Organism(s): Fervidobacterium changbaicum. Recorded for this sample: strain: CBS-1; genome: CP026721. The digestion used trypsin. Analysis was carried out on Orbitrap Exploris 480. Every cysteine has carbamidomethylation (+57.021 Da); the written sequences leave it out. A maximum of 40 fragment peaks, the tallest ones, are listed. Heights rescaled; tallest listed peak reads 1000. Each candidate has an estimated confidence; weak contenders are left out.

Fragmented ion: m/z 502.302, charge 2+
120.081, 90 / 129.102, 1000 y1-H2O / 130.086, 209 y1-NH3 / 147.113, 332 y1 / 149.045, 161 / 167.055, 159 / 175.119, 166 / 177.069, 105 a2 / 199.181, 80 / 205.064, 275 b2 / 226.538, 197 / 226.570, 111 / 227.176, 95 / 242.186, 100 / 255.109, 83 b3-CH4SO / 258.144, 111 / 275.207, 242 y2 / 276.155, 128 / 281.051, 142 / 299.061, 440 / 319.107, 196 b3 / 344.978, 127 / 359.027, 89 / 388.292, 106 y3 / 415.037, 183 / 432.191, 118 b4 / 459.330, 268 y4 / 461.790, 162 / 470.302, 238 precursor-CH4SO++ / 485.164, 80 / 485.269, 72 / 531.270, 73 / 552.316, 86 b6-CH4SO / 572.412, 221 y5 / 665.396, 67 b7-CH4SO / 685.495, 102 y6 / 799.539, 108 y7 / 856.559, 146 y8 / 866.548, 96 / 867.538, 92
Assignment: M[Oxidation]GNLIALKK
Reliability: very strong
Modifications: oxidation on M1; Matched intensity: 57%; Protein: M42 family peptidase (CBS1_04250, A0ABX5QRI4); Organism: Fervidobacterium changbaicum; Order not shown by the fragments: none